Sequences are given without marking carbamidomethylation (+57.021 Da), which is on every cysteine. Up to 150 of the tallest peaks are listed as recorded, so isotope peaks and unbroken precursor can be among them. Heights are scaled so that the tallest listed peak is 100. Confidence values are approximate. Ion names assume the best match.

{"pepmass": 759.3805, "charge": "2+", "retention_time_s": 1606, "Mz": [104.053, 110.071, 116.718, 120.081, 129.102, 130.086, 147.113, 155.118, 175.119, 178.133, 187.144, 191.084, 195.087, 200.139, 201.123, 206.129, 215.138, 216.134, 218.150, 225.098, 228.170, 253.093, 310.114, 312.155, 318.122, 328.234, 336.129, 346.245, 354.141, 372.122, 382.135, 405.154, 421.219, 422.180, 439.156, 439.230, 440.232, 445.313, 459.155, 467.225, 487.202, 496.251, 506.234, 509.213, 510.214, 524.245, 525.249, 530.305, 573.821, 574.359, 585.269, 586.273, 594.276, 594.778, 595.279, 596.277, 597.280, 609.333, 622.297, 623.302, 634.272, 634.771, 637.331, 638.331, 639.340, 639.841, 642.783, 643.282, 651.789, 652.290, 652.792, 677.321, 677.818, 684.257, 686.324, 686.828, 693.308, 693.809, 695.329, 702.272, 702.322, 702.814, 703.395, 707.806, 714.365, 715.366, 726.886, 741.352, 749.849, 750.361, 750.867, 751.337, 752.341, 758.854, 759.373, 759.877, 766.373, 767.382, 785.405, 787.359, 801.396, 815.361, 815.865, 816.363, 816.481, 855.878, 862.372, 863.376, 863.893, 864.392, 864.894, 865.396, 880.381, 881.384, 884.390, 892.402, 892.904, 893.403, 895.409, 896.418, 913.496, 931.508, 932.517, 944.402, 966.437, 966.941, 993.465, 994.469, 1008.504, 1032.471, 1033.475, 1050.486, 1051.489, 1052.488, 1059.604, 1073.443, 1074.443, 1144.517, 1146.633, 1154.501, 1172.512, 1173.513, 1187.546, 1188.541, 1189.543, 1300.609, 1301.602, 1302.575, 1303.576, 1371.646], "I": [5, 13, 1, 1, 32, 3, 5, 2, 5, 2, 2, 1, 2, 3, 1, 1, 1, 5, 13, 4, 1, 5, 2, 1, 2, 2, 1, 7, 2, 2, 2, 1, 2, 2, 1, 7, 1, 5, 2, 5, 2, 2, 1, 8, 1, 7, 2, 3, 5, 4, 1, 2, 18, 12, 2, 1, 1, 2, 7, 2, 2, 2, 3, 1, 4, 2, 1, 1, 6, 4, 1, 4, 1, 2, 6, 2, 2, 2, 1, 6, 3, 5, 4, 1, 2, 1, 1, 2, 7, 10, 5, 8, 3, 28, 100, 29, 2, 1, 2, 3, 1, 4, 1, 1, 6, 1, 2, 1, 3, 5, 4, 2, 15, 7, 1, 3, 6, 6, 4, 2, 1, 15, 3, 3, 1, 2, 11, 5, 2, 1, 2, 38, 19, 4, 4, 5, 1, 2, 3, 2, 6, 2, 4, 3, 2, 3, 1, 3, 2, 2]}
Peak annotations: y1 = 147.113, y2 = 218.150, y3 = 346.245, y4 = 445.313, y5 = 574.359, y6 = 703.395, y7 = 816.481, y8 = 931.508, y9 = 1059.604, y9^2 = 530.305, y10 = 1146.633, y10^2 = 573.821, y11^2 = 639.340, b3 = 372.122, b4 = 459.155, b6 = 702.272, b7 = 815.361, b8 = 944.402, b9 = 1073.443, b10 = 1172.512, b11 = 1300.609, b12 = 1371.646, b12^2 = 686.324, y1-H2O = 129.102, y1-NH3 = 130.086, y2-H2O = 200.139, y2-NH3 = 201.123, y3-H2O = 328.234, y8-H2O = 913.496, b10-H2O = 1154.501, b12-H2O^2 = 677.321, a7 = 787.359, a10 = 1144.517, p^2 = 759.373, internal DLEE = 487.202, Imm-M = 104.053, y11^2 M+1 = 639.841, b12-H2O^2 M+1 = 677.818, b12^2 M+1 = 686.828, p^2 M+1 = 759.877, b7 M+1 = 816.363, y8 M+1 = 932.517, b9 M+1 = 1074.443, b10 M+1 = 1173.513, b11 M+1 = 1301.602
Peptide: (-17.03)-QEMSKDLEEVKAK
Confidence: 99%
PTMs: cyclisation to pyroglutamate on the N-terminus
Elemental formula: C64H108N16O24S
Calculated monoisotopic mass: 1516.7443 Da
Explained intensity: 43%
Bond coverage: 11 of 12
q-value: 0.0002
Species: Homo sapiens
Order not fixed by the main ion series: Q1-E2
Probably co-isolated: LTDHGLEEISSCR [z=2] - y1 = 175.119, b2 = 215.138, y3 = 422.180, b4 = 467.225, y4 = 509.213, b5 = 524.245, y5 = 622.297, b6 = 637.331, y6 = 751.337, b7 = 766.373, y7 = 880.381, b8 = 895.409, y8 = 993.465, b9 = 1008.504, y9 = 1050.486, y10 = 1187.546, y11 = 1302.575

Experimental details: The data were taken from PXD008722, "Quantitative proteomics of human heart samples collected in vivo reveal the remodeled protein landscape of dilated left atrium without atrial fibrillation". Species of origin: Homo sapiens. Sample details: material: right atrium biopsy; clinical group: mitral valve regurgitation; fraction: 11. Proteins were digested with trypsin. Mass spectrometer: Q Exactive. Fragmentation method: HCD.